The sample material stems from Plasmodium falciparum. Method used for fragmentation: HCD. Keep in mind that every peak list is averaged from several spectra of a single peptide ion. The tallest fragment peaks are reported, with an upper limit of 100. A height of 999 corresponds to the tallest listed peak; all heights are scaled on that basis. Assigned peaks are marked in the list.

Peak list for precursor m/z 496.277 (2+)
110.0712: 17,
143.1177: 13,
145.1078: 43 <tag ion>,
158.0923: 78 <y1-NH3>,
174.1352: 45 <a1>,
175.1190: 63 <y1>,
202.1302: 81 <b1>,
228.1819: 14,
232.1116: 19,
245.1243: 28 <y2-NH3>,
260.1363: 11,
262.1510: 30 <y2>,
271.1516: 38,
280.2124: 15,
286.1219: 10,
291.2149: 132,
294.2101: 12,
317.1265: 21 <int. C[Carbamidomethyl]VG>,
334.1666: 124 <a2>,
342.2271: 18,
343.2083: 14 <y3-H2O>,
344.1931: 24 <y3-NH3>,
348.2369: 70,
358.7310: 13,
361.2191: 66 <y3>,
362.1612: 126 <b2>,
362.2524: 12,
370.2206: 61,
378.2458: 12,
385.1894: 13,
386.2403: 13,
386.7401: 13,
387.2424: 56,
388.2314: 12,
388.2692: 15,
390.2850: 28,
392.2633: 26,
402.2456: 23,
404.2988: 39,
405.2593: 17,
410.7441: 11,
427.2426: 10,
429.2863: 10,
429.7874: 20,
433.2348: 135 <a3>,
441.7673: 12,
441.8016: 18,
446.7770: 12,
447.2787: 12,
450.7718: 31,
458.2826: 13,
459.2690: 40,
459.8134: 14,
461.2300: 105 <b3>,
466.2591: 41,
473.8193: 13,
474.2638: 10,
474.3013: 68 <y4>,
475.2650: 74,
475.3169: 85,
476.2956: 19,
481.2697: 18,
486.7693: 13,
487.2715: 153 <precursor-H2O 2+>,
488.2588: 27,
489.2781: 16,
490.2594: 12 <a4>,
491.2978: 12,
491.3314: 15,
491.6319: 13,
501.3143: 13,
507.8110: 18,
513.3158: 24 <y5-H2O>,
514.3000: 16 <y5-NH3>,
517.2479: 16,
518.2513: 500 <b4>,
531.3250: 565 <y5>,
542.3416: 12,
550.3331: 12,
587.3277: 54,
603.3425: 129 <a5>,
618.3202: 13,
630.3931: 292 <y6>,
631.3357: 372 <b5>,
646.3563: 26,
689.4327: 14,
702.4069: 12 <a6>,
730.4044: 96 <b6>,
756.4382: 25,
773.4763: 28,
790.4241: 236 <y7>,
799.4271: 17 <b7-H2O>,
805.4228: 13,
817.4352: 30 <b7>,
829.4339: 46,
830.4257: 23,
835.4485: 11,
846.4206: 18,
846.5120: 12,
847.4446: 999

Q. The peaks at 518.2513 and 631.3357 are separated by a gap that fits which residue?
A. The gap amounts to 113.0844; the matching residue is leucine or isoleucine (L/I) at residue mass 113.0841.

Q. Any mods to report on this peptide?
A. Yes, record an iTRAQ 4-plex tag on the N-terminus and carbamidomethylation on C2.

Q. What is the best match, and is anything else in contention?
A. {"[iTRAQ4plex]-GC[Carbamidomethyl]VGIVSR": "99%"}

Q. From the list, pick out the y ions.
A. y1, y2, y3, y4, y5, y6 and y7.